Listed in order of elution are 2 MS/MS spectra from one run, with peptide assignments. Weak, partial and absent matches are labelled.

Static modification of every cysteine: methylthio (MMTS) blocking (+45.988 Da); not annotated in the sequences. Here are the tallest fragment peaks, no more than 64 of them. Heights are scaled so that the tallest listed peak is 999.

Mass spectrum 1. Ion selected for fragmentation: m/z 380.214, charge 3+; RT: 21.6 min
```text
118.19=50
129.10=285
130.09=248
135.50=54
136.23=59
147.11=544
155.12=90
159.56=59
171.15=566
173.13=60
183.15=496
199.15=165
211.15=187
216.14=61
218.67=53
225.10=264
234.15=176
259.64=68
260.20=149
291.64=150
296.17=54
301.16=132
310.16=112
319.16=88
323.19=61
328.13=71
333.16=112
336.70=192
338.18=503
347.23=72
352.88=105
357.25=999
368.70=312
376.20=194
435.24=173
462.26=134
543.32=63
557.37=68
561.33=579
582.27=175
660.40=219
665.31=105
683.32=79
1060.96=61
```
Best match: no confident match

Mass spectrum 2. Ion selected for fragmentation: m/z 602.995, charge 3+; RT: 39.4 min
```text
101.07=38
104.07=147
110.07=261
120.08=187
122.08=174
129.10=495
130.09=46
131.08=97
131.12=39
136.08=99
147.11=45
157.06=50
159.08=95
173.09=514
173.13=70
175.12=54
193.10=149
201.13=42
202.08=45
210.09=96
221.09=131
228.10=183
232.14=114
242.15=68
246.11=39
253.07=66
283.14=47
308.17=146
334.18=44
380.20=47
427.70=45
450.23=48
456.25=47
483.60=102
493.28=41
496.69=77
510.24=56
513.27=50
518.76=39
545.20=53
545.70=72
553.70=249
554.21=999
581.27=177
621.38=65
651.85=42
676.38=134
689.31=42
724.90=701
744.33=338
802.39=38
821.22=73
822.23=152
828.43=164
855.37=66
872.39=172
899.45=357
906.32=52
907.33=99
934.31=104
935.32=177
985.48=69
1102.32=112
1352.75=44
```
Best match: unidentified

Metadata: This one is from Saccharomyces cerevisiae. Percoll-gradient purified mitochondria from YPGlyA-grown cells, guanidine lysis, acetone precipitation, tryptic digestion; Evosep One with Orbitrap Exploris 480, DDA positive mode; searches include phosphoadenosine (HKSTY) and phosphorylation variable modifications. Sample conditions: material: mitochondria; method: Orbitrap Exploris 480, DDA positive mode. Proteolytic enzyme: trypsin.